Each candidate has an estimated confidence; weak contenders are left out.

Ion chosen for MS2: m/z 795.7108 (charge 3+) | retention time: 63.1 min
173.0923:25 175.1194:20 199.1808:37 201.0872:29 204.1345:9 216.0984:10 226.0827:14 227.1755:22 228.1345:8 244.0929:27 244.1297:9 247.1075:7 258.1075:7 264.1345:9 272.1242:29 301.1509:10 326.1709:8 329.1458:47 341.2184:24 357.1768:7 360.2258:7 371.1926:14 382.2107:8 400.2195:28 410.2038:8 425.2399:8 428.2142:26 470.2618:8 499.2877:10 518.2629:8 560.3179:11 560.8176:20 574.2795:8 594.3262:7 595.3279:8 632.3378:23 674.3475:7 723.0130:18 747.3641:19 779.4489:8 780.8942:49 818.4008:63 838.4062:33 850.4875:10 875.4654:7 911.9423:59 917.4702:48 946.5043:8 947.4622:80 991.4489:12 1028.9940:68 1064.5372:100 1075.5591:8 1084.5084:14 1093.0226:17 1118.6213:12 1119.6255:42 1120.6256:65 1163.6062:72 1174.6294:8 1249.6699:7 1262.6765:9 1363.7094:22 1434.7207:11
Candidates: {"AEQYAFDSQVVRPYYEYTR": "99%"}
Calculated mass: 2384.1073 Da
Cleavages seen: 9 of 18
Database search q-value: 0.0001
Protein's organism: Myxococcus xanthus
Residues whose order the peaks leave open: A1-E2, S8-V11, P13-T18
Identified fragments: a2 (173.0923) | y1 (175.1194) | b2 (201.0872) | a3 (301.1509) | b3 (329.1458) | y8^2+ (574.2795) | y12^2+ (780.8942) | y13^2+ (838.4062) | y14^2+ (911.9423) | y15^2+ (947.4622) | y7 (991.4489) | y16^2+ (1028.9940) | y17-NH3^2+ (1084.5084) | y17^2+ (1093.0226)
Probably co-isolated: GVDGVVFVADSQIER (2+, m/z 795.91): b3 (272.1242) | b5 (428.2142) | y5 (632.3378) | b7 (674.3475) | y6 (747.3641) | y7 (818.4008) | y8 (917.4702) | y9 (1064.5372) | y10 (1163.6062) | y11 (1262.6765) | y13 (1434.7207)

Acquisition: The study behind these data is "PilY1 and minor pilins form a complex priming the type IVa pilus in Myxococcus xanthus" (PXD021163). Sample from Myxococcus xanthus DK 1622. Experimental condition: strain: DK1622 derivative. The protein sample was treated with trypsin for digestion. MS/MS acquired on Q Exactive.